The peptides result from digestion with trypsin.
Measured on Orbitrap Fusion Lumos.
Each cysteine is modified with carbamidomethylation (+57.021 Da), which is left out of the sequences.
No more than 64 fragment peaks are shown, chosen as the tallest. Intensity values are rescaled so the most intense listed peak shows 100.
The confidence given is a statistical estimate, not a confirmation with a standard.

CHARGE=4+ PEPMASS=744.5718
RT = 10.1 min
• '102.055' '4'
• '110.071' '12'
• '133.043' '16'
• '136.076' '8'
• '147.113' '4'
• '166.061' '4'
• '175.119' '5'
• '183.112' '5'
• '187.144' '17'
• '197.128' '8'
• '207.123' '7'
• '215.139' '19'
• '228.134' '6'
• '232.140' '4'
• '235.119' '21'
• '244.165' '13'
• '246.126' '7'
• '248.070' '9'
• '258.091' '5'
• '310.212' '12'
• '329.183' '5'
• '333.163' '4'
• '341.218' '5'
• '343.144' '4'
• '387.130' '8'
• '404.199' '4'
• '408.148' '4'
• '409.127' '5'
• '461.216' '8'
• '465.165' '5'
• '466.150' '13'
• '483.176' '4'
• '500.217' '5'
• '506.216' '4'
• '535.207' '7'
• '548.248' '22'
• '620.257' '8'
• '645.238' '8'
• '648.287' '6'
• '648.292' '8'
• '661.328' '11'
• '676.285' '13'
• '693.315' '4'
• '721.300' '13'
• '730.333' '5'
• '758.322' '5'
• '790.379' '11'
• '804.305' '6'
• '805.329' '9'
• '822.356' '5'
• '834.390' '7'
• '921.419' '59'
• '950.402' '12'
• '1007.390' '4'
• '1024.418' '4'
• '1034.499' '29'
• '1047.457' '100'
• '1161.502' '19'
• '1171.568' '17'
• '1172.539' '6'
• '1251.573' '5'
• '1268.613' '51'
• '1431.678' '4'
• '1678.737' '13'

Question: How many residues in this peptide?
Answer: Peptide length = 25 residues.

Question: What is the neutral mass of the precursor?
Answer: 2974.258 Da, which is the difference m/z − 1.00728 multiplied by 4.

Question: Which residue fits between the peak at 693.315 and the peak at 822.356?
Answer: The distance between the peaks is 129.041, which fits the residue mass of glutamate (E), 129.043.

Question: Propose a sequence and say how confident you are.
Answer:
1) QCHGPLESDCISCYPHISLTNGNCR | 0.99

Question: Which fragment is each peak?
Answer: 102.055 -> immonium E, 110.071 -> immonium H, 133.043 -> immonium C(cam), 136.076 -> immonium Y, 175.119 -> y1, 187.144 -> internal-LT-CO, 197.128 -> internal-LT-H2O, 207.123 -> internal-PH-CO, 215.139 -> internal-LT, 235.119 -> internal-PH, 248.070 -> internal-SC, 329.183 -> internal-LTN, 408.148 -> b3-H2O, 409.127 -> b3-NH3, 461.216 -> y8 2+, 465.165 -> b4-H2O, 466.150 -> b4-NH3, 483.176 -> b4, 506.216 -> y4, 620.257 -> y5, 676.285 -> b6-NH3, 693.315 -> b6, 721.300 -> y6, 805.329 -> b7-NH3, 822.356 -> b7, 834.390 -> y7, 921.419 -> y8, 1007.390 -> b9-NH3, 1024.418 -> b9, 1034.499 -> y9, 1171.568 -> y10, 1251.573 -> y11-NH3, 1268.613 -> y11, 1431.678 -> y12, 1678.737 -> y14

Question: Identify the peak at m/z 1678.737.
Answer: For m/z 1678.737, the assignment is y14: the last 14 residues (SCYPHISLTNGNCR), charge 1+.

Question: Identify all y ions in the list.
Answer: y1, y4, y5, y6, y7, y8, y9, y10, y11, y12 and y14.

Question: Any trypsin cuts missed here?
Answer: No, none.